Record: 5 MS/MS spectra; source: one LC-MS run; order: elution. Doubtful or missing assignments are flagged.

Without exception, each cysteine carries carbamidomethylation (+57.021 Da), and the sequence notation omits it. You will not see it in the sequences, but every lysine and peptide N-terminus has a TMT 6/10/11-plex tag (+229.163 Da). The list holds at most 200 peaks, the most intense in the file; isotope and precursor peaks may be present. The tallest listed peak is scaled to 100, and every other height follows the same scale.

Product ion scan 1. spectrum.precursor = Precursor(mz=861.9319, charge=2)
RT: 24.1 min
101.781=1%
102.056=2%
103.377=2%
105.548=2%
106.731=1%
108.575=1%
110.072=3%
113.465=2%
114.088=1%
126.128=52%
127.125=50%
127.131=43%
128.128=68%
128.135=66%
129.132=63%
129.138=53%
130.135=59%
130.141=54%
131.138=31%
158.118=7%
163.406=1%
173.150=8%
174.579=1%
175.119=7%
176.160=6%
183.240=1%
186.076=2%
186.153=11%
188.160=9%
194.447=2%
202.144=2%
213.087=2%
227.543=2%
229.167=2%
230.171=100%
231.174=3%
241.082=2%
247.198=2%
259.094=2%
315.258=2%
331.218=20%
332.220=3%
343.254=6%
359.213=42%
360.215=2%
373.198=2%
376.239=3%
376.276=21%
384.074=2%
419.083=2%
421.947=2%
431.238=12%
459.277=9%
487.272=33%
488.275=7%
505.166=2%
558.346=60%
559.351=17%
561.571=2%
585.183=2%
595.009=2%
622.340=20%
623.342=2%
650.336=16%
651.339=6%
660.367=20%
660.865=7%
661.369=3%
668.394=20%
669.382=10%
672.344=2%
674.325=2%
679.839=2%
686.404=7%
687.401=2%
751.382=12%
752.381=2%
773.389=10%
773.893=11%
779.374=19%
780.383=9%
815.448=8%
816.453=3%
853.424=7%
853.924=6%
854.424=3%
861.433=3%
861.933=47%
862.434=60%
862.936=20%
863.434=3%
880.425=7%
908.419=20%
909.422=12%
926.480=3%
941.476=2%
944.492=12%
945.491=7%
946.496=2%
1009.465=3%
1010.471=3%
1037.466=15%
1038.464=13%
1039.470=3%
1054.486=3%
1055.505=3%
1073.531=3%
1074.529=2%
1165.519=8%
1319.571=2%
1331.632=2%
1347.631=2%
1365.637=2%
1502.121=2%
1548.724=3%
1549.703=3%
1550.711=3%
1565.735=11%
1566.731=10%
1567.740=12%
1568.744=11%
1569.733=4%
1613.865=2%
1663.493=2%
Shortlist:
* EQYEEEQE[Dehydrated]AK (confidence 0.90)
PTMs: dehydration on E8
Elemental formula: C69[13C]8H117N15[15N]2O27
Peaks accounted for: 376.276 (y_1) | 558.346 (y_3) | 686.404 (y_4) | 815.448 (y_5) | 944.492 (y_6) | 1073.531 (y_7) | 359.213 (b_1) | 487.272 (b_2) | 650.336 (b_3) | 779.374 (b_4) | 908.419 (b_5) | 1037.466 (b_6) | 1165.519 (b_7) | 668.394 (y_4-H2O) | 669.382 (y_4-NH3) | 926.480 (y_6-H2O) | 1347.631 (y_9-NH3) | 331.218 (a_1) | 459.277 (a_2) | 622.340 (a_3) | 751.382 (a_4) | 880.425 (a_5) | 1009.465 (a_6) | 853.424 (p-NH3²⁺) | 861.933 (p²⁺) | 241.082 (int EE-H2O) | 259.094 (int EE) | 102.056 (imm E) | 230.171 (intact tag) | 126.128 (tag reporter) | 127.125 (tag reporter) | 127.131 (tag reporter) | 128.128 (tag reporter) | 128.135 (tag reporter) | 129.132 (tag reporter) | 129.138 (tag reporter) | 130.135 (tag reporter) | 130.141 (tag reporter) | 131.138 (tag reporter) | 231.174 (intact tag iso1) | 332.220 (a_1 iso1) | 360.215 (b_1 iso1) | 488.275 (b_2 iso1) | 559.351 (y_3 iso1) | 623.342 (a_3 iso1) | 651.339 (b_3 iso1) | 687.401 (y_4 iso1) | 752.381 (a_4 iso1) | 780.383 (b_4 iso1) | 816.453 (y_5 iso1) | 853.924 (p-NH3²⁺ iso1) | 854.424 (p-NH3²⁺ iso2) | 862.434 (p²⁺ iso1) | 862.936 (p²⁺ iso2) | 863.434 (p²⁺ iso3) | 909.422 (b_5 iso1) | 945.491 (y_6 iso1) | 946.496 (y_6 iso2) | 1010.471 (a_6 iso1) | 1038.464 (b_6 iso1) | 1039.470 (b_6 iso2) | 1074.529 (y_7 iso1)

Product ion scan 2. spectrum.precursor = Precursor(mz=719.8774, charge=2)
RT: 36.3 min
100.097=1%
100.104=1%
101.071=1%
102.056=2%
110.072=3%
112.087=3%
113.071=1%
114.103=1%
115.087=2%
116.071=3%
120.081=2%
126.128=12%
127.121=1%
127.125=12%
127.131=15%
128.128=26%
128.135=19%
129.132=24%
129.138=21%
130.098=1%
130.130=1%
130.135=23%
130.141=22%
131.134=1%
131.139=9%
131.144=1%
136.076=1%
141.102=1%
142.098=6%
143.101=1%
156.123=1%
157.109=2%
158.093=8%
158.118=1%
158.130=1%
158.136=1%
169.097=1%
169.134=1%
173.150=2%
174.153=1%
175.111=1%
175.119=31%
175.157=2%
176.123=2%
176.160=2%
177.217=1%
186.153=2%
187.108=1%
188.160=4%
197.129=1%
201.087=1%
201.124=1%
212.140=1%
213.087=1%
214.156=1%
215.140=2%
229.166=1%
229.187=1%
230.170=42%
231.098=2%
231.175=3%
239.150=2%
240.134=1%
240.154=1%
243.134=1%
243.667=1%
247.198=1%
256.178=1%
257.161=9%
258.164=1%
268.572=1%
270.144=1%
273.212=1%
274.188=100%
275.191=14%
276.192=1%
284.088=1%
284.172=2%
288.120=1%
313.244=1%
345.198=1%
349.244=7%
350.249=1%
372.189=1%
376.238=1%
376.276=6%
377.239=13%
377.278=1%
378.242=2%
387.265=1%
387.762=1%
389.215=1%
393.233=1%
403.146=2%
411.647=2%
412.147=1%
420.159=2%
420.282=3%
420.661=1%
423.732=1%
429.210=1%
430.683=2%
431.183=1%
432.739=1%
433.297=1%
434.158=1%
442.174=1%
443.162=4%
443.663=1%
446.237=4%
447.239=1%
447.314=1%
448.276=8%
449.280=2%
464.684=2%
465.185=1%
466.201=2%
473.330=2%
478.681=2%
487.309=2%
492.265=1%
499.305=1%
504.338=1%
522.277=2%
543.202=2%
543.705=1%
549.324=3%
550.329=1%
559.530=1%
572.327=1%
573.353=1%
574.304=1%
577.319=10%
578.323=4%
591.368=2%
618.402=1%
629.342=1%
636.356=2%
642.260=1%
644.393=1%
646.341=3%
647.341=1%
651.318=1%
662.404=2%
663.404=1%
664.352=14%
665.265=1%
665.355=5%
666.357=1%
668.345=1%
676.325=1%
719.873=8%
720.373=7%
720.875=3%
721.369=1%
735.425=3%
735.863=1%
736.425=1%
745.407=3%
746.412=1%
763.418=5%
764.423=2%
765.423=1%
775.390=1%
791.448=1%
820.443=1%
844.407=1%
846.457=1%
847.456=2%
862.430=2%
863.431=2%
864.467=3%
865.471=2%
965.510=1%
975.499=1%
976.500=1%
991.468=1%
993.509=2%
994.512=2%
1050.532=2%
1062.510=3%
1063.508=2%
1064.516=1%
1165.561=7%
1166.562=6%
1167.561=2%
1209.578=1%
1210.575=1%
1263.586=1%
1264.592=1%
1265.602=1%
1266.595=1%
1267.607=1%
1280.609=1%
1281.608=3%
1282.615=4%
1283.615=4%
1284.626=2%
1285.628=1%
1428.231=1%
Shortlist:
* FAESVTEGDVR (confidence 0.90)
PTMs: only the fixed ones
Elemental formula: C59[13C]4H100N15[15N]O22
Protein's organism: Mus musculus
Peaks accounted for: 175.119 (y_1) | 274.188 (y_2) | 389.215 (y_3) | 446.237 (y_4) | 676.325 (y_6) | 775.390 (y_7) | 862.430 (y_8) | 991.468 (y_9) | 1062.510 (y_10) | 377.239 (b_1) | 448.276 (b_2) | 577.319 (b_3) | 664.352 (b_4) | 763.418 (b_5) | 864.467 (b_6) | 993.509 (b_7) | 1050.532 (b_8) | 1165.561 (b_9) | 157.109 (y_1-H2O) | 158.093 (y_1-NH3) | 256.178 (y_2-H2O) | 257.161 (y_2-NH3) | 372.189 (y_3-NH3) | 429.210 (y_4-NH3) | 646.341 (b_4-H2O) | 745.407 (b_5-H2O) | 846.457 (b_6-H2O) | 975.499 (b_7-H2O) | 349.244 (a_1) | 420.282 (a_2) | 549.324 (a_3) | 636.356 (a_4) | 735.425 (a_5) | 965.510 (a_7) | 719.873 (p²⁺) | 169.097 (int SV-H2O) | 187.108 (int SV) | 201.087 (int AE) | 201.124 (int VT) | 213.087 (int TE-H2O) | 231.098 (int TE) | 288.120 (int AES) | 403.146 (int TEGD) | 102.056 (imm E) | 112.087 (imm R-NH3) | 120.081 (imm F) | 230.170 (intact tag) | 126.128 (tag reporter) | 127.121 (tag reporter) | 127.125 (tag reporter) | 127.131 (tag reporter) | 128.128 (tag reporter) | 128.135 (tag reporter) | 129.132 (tag reporter) | 129.138 (tag reporter) | 130.130 (tag reporter) | 130.135 (tag reporter) | 130.141 (tag reporter) | 131.134 (tag reporter) | 131.139 (tag reporter) | 131.144 (tag reporter) | 176.123 (y_1 iso1) | 231.175 (intact tag iso1) | 258.164 (y_2-NH3 iso1) | 275.191 (y_2 iso1) | 276.192 (y_2 iso2) | 350.249 (a_1 iso1) | 378.242 (b_1 iso1) | 447.239 (y_4 iso1) | 449.280 (b_2 iso1) | 550.329 (a_3 iso1) | 578.323 (b_3 iso1) | 647.341 (b_4-H2O iso1) | 665.355 (b_4 iso1) | 666.357 (b_4 iso2) | 720.373 (p²⁺ iso1) | 720.875 (p²⁺ iso2) | 736.425 (a_5 iso1) | 746.412 (b_5-H2O iso1) | 764.423 (b_5 iso1) | 765.423 (b_5 iso2) | 863.431 (y_8 iso1) | 865.471 (b_6 iso1) | 976.500 (b_7-H2O iso1) | 994.512 (b_7 iso1) | 1063.508 (y_10 iso1) | 1064.516 (y_10 iso2) | 1166.562 (b_9 iso1) | 1167.561 (b_9 iso2)

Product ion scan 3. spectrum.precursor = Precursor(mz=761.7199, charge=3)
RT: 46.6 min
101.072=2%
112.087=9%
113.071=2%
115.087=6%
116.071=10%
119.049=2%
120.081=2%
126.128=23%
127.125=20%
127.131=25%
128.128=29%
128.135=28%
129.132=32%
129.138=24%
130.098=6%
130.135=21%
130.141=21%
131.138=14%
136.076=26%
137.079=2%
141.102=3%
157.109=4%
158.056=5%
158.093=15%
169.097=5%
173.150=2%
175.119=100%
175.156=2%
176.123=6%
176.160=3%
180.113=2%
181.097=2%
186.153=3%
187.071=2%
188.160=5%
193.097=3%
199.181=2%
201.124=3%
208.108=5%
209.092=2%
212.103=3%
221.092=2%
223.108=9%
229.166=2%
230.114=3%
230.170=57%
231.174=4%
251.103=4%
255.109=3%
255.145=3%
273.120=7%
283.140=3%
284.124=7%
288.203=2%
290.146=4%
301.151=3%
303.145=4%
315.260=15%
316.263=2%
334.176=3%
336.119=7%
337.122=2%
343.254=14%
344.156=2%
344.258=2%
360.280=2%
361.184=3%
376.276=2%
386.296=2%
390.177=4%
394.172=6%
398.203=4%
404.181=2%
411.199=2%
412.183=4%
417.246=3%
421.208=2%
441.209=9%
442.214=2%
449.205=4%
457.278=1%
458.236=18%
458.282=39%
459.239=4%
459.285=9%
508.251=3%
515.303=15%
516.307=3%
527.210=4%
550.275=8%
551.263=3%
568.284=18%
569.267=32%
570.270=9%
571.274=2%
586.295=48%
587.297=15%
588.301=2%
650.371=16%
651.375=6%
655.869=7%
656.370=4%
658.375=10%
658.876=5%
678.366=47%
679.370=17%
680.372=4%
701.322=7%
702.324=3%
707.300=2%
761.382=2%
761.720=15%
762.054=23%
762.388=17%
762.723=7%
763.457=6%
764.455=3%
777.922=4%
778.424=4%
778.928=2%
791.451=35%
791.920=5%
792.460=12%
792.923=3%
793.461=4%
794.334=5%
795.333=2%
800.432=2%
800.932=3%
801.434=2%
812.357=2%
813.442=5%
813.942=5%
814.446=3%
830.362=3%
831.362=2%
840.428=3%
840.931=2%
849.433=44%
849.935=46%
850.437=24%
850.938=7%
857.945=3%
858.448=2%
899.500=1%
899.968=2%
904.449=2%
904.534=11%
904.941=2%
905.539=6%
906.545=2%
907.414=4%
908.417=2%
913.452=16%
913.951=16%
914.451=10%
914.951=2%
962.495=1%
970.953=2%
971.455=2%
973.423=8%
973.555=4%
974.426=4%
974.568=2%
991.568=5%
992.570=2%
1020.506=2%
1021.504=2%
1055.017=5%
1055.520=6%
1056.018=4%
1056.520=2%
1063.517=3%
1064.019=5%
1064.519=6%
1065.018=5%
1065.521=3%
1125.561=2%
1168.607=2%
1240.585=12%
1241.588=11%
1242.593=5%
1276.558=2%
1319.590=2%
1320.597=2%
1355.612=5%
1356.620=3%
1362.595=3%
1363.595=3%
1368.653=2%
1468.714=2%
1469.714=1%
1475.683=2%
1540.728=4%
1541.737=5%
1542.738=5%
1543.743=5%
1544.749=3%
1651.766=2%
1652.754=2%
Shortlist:
* IDGYIISYRE[Methyl]EDQPADR (confidence 0.80)
* IDGYIISYREE[Methyl]DQPADR (confidence 0.10)
Protein's organism: Mus musculus
Peaks accounted for for the first candidate: 175.119 (y_1) | 290.146 (y_2) | 361.184 (y_3) | 181.097 (y_3²⁺) | 458.236 (y_4) | 586.295 (y_5) | 701.322 (y_6) | 830.362 (y_7) | 973.423 (y_8) | 970.953 (y_16²⁺) | 343.254 (b_1) | 458.282 (b_2) | 515.303 (b_3) | 678.366 (b_4) | 791.451 (b_5) | 904.534 (b_6) | 991.568 (b_7) | 655.869 (b_9²⁺) | 791.920 (b_11²⁺) | 849.433 (b_12²⁺) | 1055.017 (b_16²⁺) | 157.109 (y_1-H2O) | 158.093 (y_1-NH3) | 273.120 (y_2-NH3) | 344.156 (y_3-NH3) | 441.209 (y_4-NH3) | 568.284 (y_5-H2O) | 569.267 (y_5-NH3) | 812.357 (y_7-H2O) | 1362.595 (y_11-NH3) | 1475.683 (y_12-NH3) | 973.555 (b_7-H2O) | 840.428 (b_12-H2O²⁺) | 904.449 (b_13-H2O²⁺) | 315.260 (a_1) | 650.371 (a_4) | 763.457 (a_5) | 761.720 (p³⁺) | 141.102 (int PA-CO) | 169.097 (int PA) | 187.071 (int AD) | 193.097 (int GY-CO) | 201.124 (int IS) | 221.092 (int GY) | 223.108 (int SY-CO) | 251.103 (int SY) | 284.124 (int PAD) | 334.176 (int GYI) | 336.119 (int DGY) | 412.183 (int DQPA) | 449.205 (int DGYI) | 101.072 (imm Q) | 112.087 (imm R-NH3) | 136.076 (imm Y) | 230.170 (intact tag) | 126.128 (tag reporter) | 127.125 (tag reporter) | 127.131 (tag reporter) | 128.128 (tag reporter) | 128.135 (tag reporter) | 129.132 (tag reporter) | 129.138 (tag reporter) | 130.135 (tag reporter) | 130.141 (tag reporter) | 131.138 (tag reporter) | 137.079 (imm Y iso1) | 176.123 (y_1 iso1) | 231.174 (intact tag iso1) | 316.263 (a_1 iso1) | 337.122 (int DGY iso1) | 344.258 (b_1 iso1) | 442.214 (y_4-NH3 iso1) | 459.239 (y_4 iso1) | 459.285 (b_2 iso1) | 516.307 (b_3 iso1) | 570.270 (y_5-NH3 iso1) | 571.274 (y_5-NH3 iso2) | 587.297 (y_5 iso1) | 588.301 (y_5 iso2) | 651.375 (a_4 iso1) | 656.370 (b_9²⁺ iso1) | 679.370 (b_4 iso1) | 680.372 (b_4 iso2) | 702.324 (y_6 iso1) | 762.054 (p³⁺ iso1) | 762.388 (p³⁺ iso2) | 762.723 (p³⁺ iso3) | 764.455 (a_5 iso1) | 792.460 (b_5 iso1) | 793.461 (b_5 iso2) | 831.362 (y_7 iso1) | 840.931 (b_12-H2O²⁺ iso1) | 849.935 (b_12²⁺ iso1) | 850.437 (b_12²⁺ iso2) | 850.938 (b_12²⁺ iso3) | 905.539 (b_6 iso1) | 906.545 (b_6 iso2) | 971.455 (y_16²⁺ iso1) | 974.426 (y_8 iso1) | 992.570 (b_7 iso1) | 1055.520 (b_16²⁺ iso1) | 1056.018 (b_16²⁺ iso2) | 1056.520 (b_16²⁺ iso3) | 1363.595 (y_11-NH3 iso1)

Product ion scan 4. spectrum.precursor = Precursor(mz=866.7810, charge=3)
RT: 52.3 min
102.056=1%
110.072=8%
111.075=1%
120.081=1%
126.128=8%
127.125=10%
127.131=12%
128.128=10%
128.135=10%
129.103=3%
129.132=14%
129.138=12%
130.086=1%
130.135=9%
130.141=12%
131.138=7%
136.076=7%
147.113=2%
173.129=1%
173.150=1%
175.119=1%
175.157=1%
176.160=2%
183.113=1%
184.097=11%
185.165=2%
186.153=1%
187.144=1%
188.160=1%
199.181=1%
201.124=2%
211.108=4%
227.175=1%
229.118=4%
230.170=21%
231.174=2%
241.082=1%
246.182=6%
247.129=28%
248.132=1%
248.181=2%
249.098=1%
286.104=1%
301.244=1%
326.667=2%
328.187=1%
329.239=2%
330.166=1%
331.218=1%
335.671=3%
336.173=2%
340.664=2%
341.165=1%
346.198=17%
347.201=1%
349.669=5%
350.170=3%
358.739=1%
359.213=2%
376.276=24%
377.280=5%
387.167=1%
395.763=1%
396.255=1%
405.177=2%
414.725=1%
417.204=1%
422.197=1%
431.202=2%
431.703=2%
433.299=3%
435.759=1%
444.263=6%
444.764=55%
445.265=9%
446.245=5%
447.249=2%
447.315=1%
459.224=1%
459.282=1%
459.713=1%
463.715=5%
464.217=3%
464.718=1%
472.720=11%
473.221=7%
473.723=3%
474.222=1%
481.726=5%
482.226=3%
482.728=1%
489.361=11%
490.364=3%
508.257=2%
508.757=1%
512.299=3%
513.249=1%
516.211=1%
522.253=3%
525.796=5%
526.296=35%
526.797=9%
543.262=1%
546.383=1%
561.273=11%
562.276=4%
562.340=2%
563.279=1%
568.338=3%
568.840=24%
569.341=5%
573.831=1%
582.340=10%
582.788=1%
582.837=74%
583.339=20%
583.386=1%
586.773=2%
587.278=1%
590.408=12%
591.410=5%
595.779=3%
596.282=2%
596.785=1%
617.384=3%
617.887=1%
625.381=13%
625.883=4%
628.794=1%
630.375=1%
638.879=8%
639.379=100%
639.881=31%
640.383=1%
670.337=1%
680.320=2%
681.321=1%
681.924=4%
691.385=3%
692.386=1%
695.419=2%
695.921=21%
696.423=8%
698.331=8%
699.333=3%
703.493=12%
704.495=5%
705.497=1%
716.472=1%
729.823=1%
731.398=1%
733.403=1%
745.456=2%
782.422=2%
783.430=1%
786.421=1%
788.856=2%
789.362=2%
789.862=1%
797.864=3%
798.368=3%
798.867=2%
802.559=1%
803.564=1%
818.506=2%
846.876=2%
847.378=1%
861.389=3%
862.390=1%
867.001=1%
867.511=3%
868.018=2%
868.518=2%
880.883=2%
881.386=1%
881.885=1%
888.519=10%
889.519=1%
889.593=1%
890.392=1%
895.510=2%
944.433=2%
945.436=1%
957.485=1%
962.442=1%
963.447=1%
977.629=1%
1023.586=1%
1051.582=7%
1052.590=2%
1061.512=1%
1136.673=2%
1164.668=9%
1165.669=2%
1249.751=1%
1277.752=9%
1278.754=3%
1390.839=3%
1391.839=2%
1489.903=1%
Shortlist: unassigned

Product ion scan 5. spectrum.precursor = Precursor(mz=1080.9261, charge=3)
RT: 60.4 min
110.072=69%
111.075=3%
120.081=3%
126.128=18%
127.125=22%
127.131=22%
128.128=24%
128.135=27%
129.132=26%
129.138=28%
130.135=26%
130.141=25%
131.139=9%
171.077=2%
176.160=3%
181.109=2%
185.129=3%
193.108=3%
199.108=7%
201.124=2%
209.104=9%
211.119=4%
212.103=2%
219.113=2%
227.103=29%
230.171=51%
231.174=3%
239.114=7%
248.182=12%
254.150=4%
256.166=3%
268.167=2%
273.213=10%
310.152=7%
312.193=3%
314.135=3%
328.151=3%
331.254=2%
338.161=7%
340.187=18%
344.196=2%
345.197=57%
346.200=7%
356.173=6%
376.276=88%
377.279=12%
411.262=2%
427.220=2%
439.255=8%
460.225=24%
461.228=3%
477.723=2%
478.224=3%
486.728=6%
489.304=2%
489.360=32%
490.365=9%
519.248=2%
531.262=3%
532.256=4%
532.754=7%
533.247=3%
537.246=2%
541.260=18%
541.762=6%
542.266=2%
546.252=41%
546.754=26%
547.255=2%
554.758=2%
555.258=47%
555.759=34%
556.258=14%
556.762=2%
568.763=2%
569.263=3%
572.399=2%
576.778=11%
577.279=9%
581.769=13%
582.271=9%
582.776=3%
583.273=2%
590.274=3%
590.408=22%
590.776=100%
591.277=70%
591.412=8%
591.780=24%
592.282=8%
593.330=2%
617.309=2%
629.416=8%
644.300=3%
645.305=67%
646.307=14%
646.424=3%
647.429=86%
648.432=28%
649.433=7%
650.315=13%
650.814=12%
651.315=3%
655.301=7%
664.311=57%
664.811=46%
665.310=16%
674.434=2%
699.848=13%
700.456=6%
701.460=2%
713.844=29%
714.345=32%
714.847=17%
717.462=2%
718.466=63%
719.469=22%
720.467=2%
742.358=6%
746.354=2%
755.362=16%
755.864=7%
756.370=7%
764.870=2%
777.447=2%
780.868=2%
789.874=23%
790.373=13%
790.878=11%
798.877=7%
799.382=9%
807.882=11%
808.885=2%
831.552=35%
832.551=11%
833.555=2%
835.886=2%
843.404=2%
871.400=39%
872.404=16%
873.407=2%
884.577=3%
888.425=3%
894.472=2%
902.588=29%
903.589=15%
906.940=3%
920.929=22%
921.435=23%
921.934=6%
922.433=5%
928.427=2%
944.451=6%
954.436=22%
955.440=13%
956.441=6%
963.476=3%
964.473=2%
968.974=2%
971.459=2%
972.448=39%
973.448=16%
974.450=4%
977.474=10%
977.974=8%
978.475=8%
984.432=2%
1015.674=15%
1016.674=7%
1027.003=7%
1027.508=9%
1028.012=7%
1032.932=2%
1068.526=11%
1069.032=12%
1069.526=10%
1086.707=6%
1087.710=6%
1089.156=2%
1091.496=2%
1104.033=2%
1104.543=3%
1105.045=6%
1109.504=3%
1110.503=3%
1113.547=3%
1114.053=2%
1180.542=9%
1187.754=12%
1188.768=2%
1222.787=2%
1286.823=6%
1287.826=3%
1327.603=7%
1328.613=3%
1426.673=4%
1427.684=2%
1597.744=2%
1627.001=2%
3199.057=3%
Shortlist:
* N[Deamidated]DANPETHAFVTSPEIVTALAIAGTLK as its M+1 isotope (confidence 0.90)
PTMs: deamidation on N1
Elemental formula: C139[13C]8H237N33[15N]2O46
Protein's organism: Mus musculus
Peaks accounted for: 376.276 (y_1) | 489.360 (y_2) | 590.408 (y_3) | 647.429 (y_4) | 718.466 (y_5) | 831.552 (y_6) | 902.588 (y_7) | 1015.674 (y_8) | 1086.707 (y_9) | 1187.754 (y_10) | 1286.823 (y_11) | 700.456 (y_12²⁺) | 345.197 (b_1) | 460.225 (b_2) | 531.262 (b_3) | 645.305 (b_4) | 742.358 (b_5) | 871.400 (b_6) | 972.448 (b_7) | 1109.504 (b_8) | 555.258 (b_8²⁺) | 1180.542 (b_9) | 590.776 (b_9²⁺) | 1327.603 (b_10) | 664.311 (b_10²⁺) | 1426.673 (b_11) | 713.844 (b_11²⁺) | 807.882 (b_13²⁺) | 920.929 (b_15²⁺) | 977.474 (b_16²⁺) | 1027.003 (b_17²⁺) | 572.399 (y_3-H2O) | 629.416 (y_4-H2O) | 884.577 (y_7-H2O) | 954.436 (b_7-H2O) | 1091.496 (b_8-H2O) | 546.252 (b_8-H2O²⁺) | 581.769 (b_9-H2O²⁺) | 655.301 (b_10-H2O²⁺) | 755.362 (b_12-H2O²⁺) | 1597.744 (b_13-NH3) | 798.877 (b_13-H2O²⁺) | 1068.526 (b_18-H2O²⁺) | 617.309 (a_4) | 843.404 (a_6) | 944.451 (a_7) | 181.109 (int HA-CO) | 185.129 (int AL) | 199.108 (int PE-CO) | 201.124 (int VT) | 209.104 (int HA) | 211.119 (int TH-CO) | 212.103 (int NP) | 219.113 (int AF) | 227.103 (int PE) | 239.114 (int TH) | 256.166 (int ALA) | 310.152 (int THA) | 314.135 (int SPE) | 328.151 (int PET) | 340.187 (int PEI) | 356.173 (int HAF) | 427.220 (int SPEI) | 439.255 (int PEIV) | 110.072 (imm H) | 120.081 (imm F) | 230.171 (intact tag) | 126.128 (tag reporter) | 127.125 (tag reporter) | 127.131 (tag reporter) | 128.128 (tag reporter) | 128.135 (tag reporter) | 129.132 (tag reporter) | 129.138 (tag reporter) | 130.135 (tag reporter) | 130.141 (tag reporter) | 131.139 (tag reporter) | 111.075 (imm H iso1) | 231.174 (intact tag iso1) | 346.200 (b_1 iso1) | 377.279 (y_1 iso1) | 461.228 (b_2 iso1) | 490.365 (y_2 iso1) | 546.754 (b_8-H2O²⁺ iso1) | 547.255 (b_8-H2O²⁺ iso2) | 555.759 (b_8²⁺ iso1) | 556.258 (b_8²⁺ iso2) | 556.762 (b_8²⁺ iso3) | 582.271 (b_9-H2O²⁺ iso1) | 582.776 (b_9-H2O²⁺ iso2) | 583.273 (b_9-H2O²⁺ iso3) | 591.277 (b_9²⁺ iso1) | 591.412 (y_3 iso1) | 591.780 (b_9²⁺ iso2) | 592.282 (b_9²⁺ iso3) | 646.307 (b_4 iso1) | 648.432 (y_4 iso1) | 649.433 (y_4 iso2) | 664.811 (b_10²⁺ iso1) | 665.310 (b_10²⁺ iso2) | 714.345 (b_11²⁺ iso1) | 714.847 (b_11²⁺ iso2) | 719.469 (y_5 iso1) | 720.467 (y_5 iso2) | 755.864 (b_12-H2O²⁺ iso1) | 756.370 (b_12-H2O²⁺ iso2) | 799.382 (b_13-H2O²⁺ iso1) | 832.551 (y_6 iso1) | 833.555 (y_6 iso2) | 872.404 (b_6 iso1) | 873.407 (b_6 iso2) | 903.589 (y_7 iso1) | 921.435 (b_15²⁺ iso1) | 921.934 (b_15²⁺ iso2) | 922.433 (b_15²⁺ iso3) | 955.440 (b_7-H2O iso1) | 956.441 (b_7-H2O iso2) | 973.448 (b_7 iso1) | 974.450 (b_7 iso2) | 977.974 (b_16²⁺ iso1) | 978.475 (b_16²⁺ iso2) | 1016.674 (y_8 iso1) | 1027.508 (b_17²⁺ iso1) | 1028.012 (b_17²⁺ iso2) | 1069.032 (b_18-H2O²⁺ iso1) | 1069.526 (b_18-H2O²⁺ iso2) | 1087.710 (y_9 iso1) | 1110.503 (b_8 iso1) | 1287.826 (y_11 iso1) | 1328.613 (b_10 iso1) | 1427.684 (b_11 iso1)

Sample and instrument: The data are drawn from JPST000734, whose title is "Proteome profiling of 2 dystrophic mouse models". Derived from Mus musculus. Conditions of this sample: strain: C57BL/6 background; material: tibialis anterior muscle; health: mixed: healthy and Duchenne muscular dystrophy models; multiplexed genotypes: wild type, mdx, mdx52 (3 mice each); fraction: IEF fraction 24. Enzyme used for proteolysis: trypsin. MS2 spectra: HCD, acquired on Q Exactive.